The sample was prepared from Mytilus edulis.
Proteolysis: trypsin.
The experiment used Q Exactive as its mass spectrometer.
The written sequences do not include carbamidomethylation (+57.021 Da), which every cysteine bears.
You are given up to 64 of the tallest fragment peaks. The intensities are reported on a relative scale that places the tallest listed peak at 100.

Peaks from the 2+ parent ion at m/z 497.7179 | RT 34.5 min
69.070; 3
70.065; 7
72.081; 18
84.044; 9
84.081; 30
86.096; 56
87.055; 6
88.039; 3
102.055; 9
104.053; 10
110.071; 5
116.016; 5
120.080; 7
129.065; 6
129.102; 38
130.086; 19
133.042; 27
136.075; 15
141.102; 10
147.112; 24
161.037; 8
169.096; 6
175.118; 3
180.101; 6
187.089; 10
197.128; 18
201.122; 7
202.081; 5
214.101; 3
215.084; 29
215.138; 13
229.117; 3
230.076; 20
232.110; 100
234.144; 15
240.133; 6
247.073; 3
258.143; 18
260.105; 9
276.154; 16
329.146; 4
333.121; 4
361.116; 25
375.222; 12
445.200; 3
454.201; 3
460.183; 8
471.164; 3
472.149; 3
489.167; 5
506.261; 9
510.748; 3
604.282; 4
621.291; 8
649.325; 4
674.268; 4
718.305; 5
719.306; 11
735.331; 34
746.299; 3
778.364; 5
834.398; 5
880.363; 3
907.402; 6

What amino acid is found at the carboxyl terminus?
K = lysine.

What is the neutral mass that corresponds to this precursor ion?
A neutral mass of 993.421 Da follows from (m/z − 1.00728) × 2.

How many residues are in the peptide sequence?
A total of 8 residues.

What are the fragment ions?
72.081 -> V immonium | 84.044 -> E-H2O immonium | 84.081 -> K-NH3 immonium | 87.055 -> N immonium | 88.039 -> D immonium | 102.055 -> E immonium | 104.053 -> M immonium | 129.102 -> y1-H2O | 130.086 -> y1-NH3 | 133.042 -> a1 | 147.112 -> y1 | 201.122 -> internal VE-CO | 202.081 -> internal ND-CO | 229.117 -> internal VE | 230.076 -> internal ND | 232.110 -> a2 | 247.073 -> internal DM | 258.143 -> y2-H2O | 260.105 -> b2 | 276.154 -> y2 | 329.146 -> internal VND | 361.116 -> internal NDM | 375.222 -> y3 | 460.183 -> internal VNDM | 471.164 -> b4-H2O | 472.149 -> b4-NH3 | 506.261 -> y4 | 621.291 -> y5 | 718.305 -> y6-NH3 | 735.331 -> y6 | 834.398 -> y7

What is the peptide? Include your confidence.
CVNDMVEK (prob. 0.99)

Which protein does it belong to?
CYP3A (MEDL_13634, A0A8S3QVL4), residues 155 to 162 (other genes whose proteins hold it: 1).

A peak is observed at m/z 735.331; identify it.
m/z 735.331, ion y6, the last 6 residues (NDMVEK), charge 1+.